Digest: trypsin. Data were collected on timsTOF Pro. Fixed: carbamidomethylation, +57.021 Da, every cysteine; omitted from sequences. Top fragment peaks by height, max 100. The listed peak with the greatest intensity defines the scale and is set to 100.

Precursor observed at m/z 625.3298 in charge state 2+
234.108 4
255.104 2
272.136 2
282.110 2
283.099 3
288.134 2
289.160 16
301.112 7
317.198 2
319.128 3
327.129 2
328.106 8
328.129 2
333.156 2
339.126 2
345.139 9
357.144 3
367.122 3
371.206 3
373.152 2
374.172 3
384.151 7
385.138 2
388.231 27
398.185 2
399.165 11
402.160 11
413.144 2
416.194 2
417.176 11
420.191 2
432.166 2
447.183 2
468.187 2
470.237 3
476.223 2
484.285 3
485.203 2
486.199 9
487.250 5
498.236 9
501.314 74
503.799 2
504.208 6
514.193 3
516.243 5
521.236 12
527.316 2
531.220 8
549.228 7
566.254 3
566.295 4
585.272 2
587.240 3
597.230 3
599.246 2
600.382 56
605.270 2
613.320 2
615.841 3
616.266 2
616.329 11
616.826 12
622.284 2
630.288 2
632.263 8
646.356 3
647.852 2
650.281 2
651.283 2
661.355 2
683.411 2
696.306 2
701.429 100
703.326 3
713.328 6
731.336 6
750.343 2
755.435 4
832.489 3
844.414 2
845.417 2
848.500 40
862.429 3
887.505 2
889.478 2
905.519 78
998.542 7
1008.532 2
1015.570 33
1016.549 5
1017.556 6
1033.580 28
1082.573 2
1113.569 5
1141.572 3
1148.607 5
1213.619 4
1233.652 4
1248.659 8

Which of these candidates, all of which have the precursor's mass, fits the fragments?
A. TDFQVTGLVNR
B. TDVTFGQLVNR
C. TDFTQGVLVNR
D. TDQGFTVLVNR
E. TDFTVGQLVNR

D
Matched b and y fragment ions: 6 for A, 6 for B, 8 for C, 14 for D and 6 for E.

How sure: almost certain
Marked peaks:
mz,ion
289.160,y2
388.231,y3
501.314,y4
600.382,y5
701.429,y6
848.500,y7
905.519,y8
1033.580,y9
1148.607,y10
345.139,b3
402.160,b4
549.228,b5
650.281,b6
862.429,b8
272.136,y2-NH3
371.206,y3-NH3
484.285,y4-NH3
683.411,y6-H2O
887.505,y8-H2O
1015.570,y9-H2O
1016.549,y9-NH3
566.295,y10-NH3++
327.129,b3-H2O
384.151,b4-H2O
385.138,b4-NH3
531.220,b5-H2O
632.263,b6-H2O
731.336,b7-H2O
844.414,b8-H2O
521.236,a5
622.284,a6
616.329,parent-H2O++
616.826,parent-NH3++
301.112,int. DQG
333.156,int. QGF
845.417,b8-H2O iso1
1017.556,y9-NH3 iso1